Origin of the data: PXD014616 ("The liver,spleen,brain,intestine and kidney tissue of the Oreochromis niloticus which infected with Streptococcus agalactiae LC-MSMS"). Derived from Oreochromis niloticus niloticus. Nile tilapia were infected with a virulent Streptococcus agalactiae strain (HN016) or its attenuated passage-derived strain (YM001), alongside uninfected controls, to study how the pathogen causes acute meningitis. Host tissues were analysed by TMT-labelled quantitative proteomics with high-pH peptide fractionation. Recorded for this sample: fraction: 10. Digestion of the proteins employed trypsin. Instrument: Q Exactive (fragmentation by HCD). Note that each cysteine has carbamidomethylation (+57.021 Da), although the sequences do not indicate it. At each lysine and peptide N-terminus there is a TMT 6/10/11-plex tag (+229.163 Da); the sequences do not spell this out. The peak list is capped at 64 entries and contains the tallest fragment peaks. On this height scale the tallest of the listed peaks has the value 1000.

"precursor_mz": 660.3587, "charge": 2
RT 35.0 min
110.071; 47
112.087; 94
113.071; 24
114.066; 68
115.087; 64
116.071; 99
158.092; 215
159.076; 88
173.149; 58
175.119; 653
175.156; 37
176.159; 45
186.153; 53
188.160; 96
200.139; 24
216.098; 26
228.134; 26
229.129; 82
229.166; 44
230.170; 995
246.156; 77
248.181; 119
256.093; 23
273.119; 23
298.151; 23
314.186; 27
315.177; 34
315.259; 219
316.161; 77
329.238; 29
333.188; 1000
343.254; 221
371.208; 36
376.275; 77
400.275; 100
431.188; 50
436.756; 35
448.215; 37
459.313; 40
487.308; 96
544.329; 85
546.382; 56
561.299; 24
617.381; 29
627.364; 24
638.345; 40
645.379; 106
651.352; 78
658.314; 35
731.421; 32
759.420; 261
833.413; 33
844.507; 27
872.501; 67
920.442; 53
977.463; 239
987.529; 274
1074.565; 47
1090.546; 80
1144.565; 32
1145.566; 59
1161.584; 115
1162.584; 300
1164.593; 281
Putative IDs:
1. LGSGTNLDSAR - 70%
2. IGSGTNLDSAR - 25%
These differ only by I and L, which have the same mass.
Observed mass: 1318.703 Da
What each peak is, assuming the first:
112.087 → imm(R-17)
158.092 → y1-17
159.076 → int. GT
175.119 → y1
200.139 → int. NL-28
216.098 → int. TN
228.134 → int. NL
229.129 → y2-17
230.170 → intact tag
246.156 → y2
273.119 → int. GTN
315.177 → y3-18
315.259 → a1
316.161 → y3-17
333.188 → y3
343.254 → b1
400.275 → b2
431.188 → y4-17
448.215 → y4
459.313 → a3
487.308 → b3
544.329 → b4
561.299 → y5
617.381 → a5
627.364 → b5-18
645.379 → b5
651.352 → precursor-18^2
658.314 → y6-17
731.421 → a6
759.420 → b6
833.413 → y8
844.507 → a7
872.501 → b7
920.442 → y9
977.463 → y10
987.529 → b8
1074.565 → b9